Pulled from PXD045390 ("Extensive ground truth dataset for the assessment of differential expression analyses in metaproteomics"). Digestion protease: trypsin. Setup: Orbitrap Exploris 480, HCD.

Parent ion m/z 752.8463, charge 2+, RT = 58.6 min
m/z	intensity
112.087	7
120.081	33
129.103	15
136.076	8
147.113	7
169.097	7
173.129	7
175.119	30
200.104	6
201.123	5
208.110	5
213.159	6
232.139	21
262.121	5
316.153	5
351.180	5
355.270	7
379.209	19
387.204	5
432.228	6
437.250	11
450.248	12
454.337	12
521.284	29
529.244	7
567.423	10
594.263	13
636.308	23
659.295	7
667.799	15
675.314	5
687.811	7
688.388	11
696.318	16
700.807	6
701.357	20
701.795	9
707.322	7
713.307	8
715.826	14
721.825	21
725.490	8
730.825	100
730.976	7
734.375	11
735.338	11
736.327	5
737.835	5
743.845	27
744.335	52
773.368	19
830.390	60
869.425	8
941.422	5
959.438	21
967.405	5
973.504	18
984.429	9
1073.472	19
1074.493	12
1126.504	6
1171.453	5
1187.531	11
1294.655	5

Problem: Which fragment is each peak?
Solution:
y1 +R: 175.12
y2 +G: 232.14
y3 +F: 379.21
y4 +A: 450.25
y5 +A: 521.28
y6 +D: 636.31
y7 +H: 773.37
y8 +G: 830.39
y9 +E: 959.44
y10 +N: 1073.47
y11 +N: 1187.53
y11++: 594.26
y12++ +F: 667.80
y13++ +G: 696.32
b4: 432.23
b6 +NE: 675.31
b9 +GHD: 984.43
b11 +AA: 1126.50
y9-H2O: 941.42
y12-NH3++: 659.30
b5-NH3: 529.24
b9-NH3: 967.41
prec-H2O++: 743.85
prec-NH3++: 744.34
FN internal: 262.12
imm R-NH3: 112.09
imm F: 120.08

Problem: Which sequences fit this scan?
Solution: LGFNNEGHDAAFGR
Estimated confidence: 99%
Other contenders: none

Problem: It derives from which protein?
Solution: Dihydroorotate dehydrogenase (quinone) (pyrD, Q1MLT8, Rhizobium johnstonii), residues 113 to 126; it is shared, with other genes numbering 1.

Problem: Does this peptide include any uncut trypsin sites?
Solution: There are none.